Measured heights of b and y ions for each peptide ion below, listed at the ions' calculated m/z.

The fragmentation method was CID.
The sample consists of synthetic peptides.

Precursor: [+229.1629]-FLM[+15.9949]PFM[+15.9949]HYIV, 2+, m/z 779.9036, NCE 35
[377.239, 5%] <b1>; [490.323, 7%] <b2>; [531.293, 4%] <y4>; [535.246, 2%] <y8²⁺>; [583.290, 30%] <b7²⁺>; [591.788, 12%] <y9²⁺>; [637.358, 9%] <b3>; [664.822, 100%] <b8²⁺>;
[678.328, 3%] <y5>; [721.364, 98%] <b9²⁺>; [734.411, 3%] <b4>; [881.479, 2%] <b5>; [922.449, 4%] <y7>; [1028.515, 8%] <b6>; [1069.484, 1%] <y8>; [1165.574, 3%] <b7>

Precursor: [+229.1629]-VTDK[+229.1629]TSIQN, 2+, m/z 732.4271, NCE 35
[261.119, 1%] <y2>; [329.239, 11%] <b1>; [430.286, 10%] <b2>; [451.789, 6%] <b4²⁺>; [460.274, 1%] <y6²⁺>; [502.313, 12%] <b5²⁺>; [517.788, 1%] <y7²⁺>; [545.313, 94%] <b3>;
[562.283, 1%] <y5>; [602.371, 27%] <b7²⁺>; [666.400, 100%] <b8²⁺>; [902.571, 24%] <b4>; [919.541, 36%] <y6>; [1003.619, 4%] <b5>; [1034.568, 4%] <y7>; [1090.651, 3%] <b6>;
[1135.616, 13%] <y8>; [1203.735, 8%] <b7>

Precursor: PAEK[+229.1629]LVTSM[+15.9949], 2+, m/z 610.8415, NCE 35
[253.085, 14%] <y2>; [298.140, 5%] <b3>; [328.202, 11%] <b4²⁺>; [354.133, 26%] <y3>; [384.744, 17%] <b5²⁺>; [434.279, 22%] <b6²⁺>; [453.201, 8%] <y4>; [462.275, 4%] <y6²⁺>;
[484.803, 21%] <b7²⁺>; [526.797, 4%] <y7²⁺>; [528.319, 31%] <b8²⁺>; [562.315, 9%] <y8²⁺>; [566.285, 8%] <y5>; [655.398, 14%] <b4>; [768.482, 23%] <b5>; [867.550, 100%] <b6>;
[923.543, 5%] <y6>; [968.598, 26%] <b7>; [1052.586, 3%] <y7>; [1055.630, 8%] <b8>

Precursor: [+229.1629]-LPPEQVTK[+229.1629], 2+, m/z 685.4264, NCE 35
[343.254, 31%] <b1>; [376.276, 3%] <y1>; [440.307, 2%] <b2>; [465.777, 4%] <y6²⁺>; [477.323, 6%] <y2>; [514.303, 100%] <y7²⁺>; [576.392, 4%] <y3>; [666.402, 4%] <b4>;
[704.450, 5%] <y4>; [794.461, 1%] <b5>; [833.493, 2%] <y5>; [893.529, 2%] <b6>; [930.546, 4%] <y6>; [994.577, 1%] <b7>; [1027.599, 77%] <y7>

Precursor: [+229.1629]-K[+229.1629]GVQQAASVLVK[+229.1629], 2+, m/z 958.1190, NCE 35
[376.276, 83%] <y1>; [475.344, 22%] <y2>; [571.358, 22%] <b7²⁺>; [586.864, 20%] <y9²⁺>; [587.428, 58%] <b1>; [588.428, 58%] <y3>; [614.874, 39%] <b8²⁺>; [636.398, 2%] <y10²⁺>;
[644.450, 18%] <b2>; [664.909, 35%] <y11²⁺>; [687.497, 25%] <y4>; [720.951, 25%] <b10²⁺>; [743.518, 39%] <b3>; [770.485, 31%] <b11²⁺>; [774.529, 20%] <y5>; [845.566, 57%] <y6>;
[871.577, 32%] <b4>; [916.603, 49%] <y7>; [999.635, 11%] <b5>; [1044.661, 11%] <y8>; [1070.672, 60%] <b6>; [1141.709, 20%] <b7>; [1172.720, 30%] <y9>; [1228.741, 15%] <b8>;
[1271.788, 5%] <y10>; [1327.810, 33%] <b9>; [1328.810, 71%] <y11>; [1440.894, 83%] <b10>; [1539.962, 100%] <b11>

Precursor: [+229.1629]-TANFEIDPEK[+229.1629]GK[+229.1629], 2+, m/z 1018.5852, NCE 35
[331.218, 7%] <b1>; [376.276, 7%] <y1>; [402.255, 13%] <b2>; [433.297, 11%] <y2>; [516.298, 31%] <b3>; [566.342, 2%] <y6²⁺>; [622.884, 2%] <y7²⁺>; [663.366, 24%] <b4>;
[760.940, 4%] <y9²⁺>; [790.555, 100%] <y3>; [792.409, 93%] <b5>; [802.440, 10%] <b10²⁺>; [817.961, 3%] <y10²⁺>; [830.951, 6%] <b11²⁺>; [853.480, 7%] <y11²⁺>; [905.493, 50%] <b6>;
[919.598, 11%] <y4>; [1016.650, 1%] <y5>; [1020.520, 11%] <b7>; [1117.573, 2%] <b8>; [1131.677, 30%] <y6>; [1244.761, 15%] <y7>; [1246.615, 17%] <b9>; [1373.804, 11%] <y8>;
[1520.872, 6%] <y9>; [1603.873, 6%] <b10>; [1634.915, 4%] <y10>; [1660.895, 3%] <b11>; [1705.953, 6%] <y11>